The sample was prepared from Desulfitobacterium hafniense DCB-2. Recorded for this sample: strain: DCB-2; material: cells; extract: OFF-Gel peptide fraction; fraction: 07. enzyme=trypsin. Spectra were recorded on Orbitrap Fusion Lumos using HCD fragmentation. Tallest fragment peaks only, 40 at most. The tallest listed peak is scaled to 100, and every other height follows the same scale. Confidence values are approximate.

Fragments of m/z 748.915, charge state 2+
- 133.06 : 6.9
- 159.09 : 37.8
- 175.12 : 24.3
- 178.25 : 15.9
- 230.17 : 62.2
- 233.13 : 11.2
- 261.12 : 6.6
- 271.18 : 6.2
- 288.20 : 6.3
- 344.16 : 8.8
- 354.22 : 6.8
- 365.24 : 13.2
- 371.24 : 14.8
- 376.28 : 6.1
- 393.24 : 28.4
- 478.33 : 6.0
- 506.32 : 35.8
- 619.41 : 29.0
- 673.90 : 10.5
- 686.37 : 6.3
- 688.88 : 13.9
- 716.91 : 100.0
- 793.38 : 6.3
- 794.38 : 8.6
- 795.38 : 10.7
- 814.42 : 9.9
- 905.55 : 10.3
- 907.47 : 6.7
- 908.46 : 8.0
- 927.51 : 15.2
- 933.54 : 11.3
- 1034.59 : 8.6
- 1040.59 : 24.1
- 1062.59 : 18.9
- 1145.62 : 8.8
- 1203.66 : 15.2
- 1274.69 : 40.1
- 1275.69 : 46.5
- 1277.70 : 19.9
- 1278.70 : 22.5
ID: [TMT6plex]-YLIQWEM[Oxidation]IR [0.99]
Calculated monoisotopic mass: 1495.8060 Da; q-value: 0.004; From protein: Methicillin resistance protein (Dhaf_4843, B8FZ86); Protein positions: 270-278; Termini: one end was not made by the enzyme; Order not fixed by the main ion series: Q4-W5
Peak labels: 175.12 -> y1+, 288.20 -> y2+, 393.24 -> b1+, 506.32 -> b2+, 619.41 -> b3+, 933.54 -> b5+, 1062.59 -> b6+, 271.18 -> y2-NH3+, 371.24 -> y3-CH4SO+, 686.37 -> y5-CH4SO+, 814.42 -> y6-CH4SO+, 927.51 -> y7-CH4SO+, 1040.59 -> y8-CH4SO+, 1145.62 -> b7-CH4SO+, 365.24 -> a1+, 478.33 -> a2+, 905.55 -> a5+, 1034.59 -> a6+, 716.91 -> precursor-CH4SO++, 159.09 -> immonium W, 230.17 -> cleaved tag